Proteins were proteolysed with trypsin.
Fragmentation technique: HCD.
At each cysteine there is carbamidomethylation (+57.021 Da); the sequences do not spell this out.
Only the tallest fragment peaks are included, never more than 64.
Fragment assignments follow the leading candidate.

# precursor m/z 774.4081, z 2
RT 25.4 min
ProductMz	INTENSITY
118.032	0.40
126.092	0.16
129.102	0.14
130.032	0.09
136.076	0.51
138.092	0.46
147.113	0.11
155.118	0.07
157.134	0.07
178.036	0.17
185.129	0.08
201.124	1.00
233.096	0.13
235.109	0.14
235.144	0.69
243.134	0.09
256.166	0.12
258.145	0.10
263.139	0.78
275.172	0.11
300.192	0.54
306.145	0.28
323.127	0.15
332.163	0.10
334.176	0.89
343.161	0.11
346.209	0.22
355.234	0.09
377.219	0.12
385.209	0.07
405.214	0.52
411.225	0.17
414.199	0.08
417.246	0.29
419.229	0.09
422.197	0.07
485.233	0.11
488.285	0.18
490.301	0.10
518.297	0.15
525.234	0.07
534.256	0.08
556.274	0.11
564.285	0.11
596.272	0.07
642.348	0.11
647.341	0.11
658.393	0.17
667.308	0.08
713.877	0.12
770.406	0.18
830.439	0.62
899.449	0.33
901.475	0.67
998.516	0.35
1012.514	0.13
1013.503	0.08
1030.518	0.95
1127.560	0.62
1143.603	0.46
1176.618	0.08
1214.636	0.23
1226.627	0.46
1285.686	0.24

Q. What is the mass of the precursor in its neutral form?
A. Taking the proton mass 1.00728 off the m/z and then multiplying by 2 gives 1546.802 Da.

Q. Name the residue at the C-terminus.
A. Lysine [K].

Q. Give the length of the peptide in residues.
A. 15 residues in total.

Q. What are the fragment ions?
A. 147.113 -> y1+ +K; 275.172 -> y2+ +Q; 346.209 -> y3+ +A; 417.246 -> y4+ +A; 488.285 -> y5+ +A; 658.393 -> y6+ +K[Acetyl]; 830.439 -> y8+ +GD; 901.475 -> y9+ +A; 1030.518 -> y10+ +E; 1143.603 -> y11+ +I; 1214.636 -> y12+ +A; 1285.686 -> y13+ +A; 263.139 -> b2+ +VY; 334.176 -> b3+ +A; 405.214 -> b4+ +A; 518.297 -> b5+ +I; 647.341 -> b6+ +E; 129.102 -> y1-H2O+; 258.145 -> y2-NH3+; 1012.514 -> y10-H2O+; 235.144 -> a2+; 377.219 -> a4+; 490.301 -> a5+; 157.134 -> AI-CO internal; 185.129 -> AI internal; 235.109 -> YA internal; 243.134 -> IE internal; 256.166 -> AAI internal; 306.145 -> YAA internal; 343.161 -> GDK[Acetyl] internal; 385.209 -> AAIE internal; 414.199 -> AGDK[Acetyl] internal; 419.229 -> YAAI internal; 126.092 -> immonium K(ac)-NH3; 136.076 -> immonium Y

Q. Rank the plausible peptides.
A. VYAAIEAGDK[Acetyl]AAAQK, probability 0.90

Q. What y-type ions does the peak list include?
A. y1, y2, y3, y4, y5, y6, y8, y9, y10, y11, y12 and y13.

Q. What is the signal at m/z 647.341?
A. Peak m/z 647.341 -> b6+: the first 6 residues (VYAAIE), charge 1+.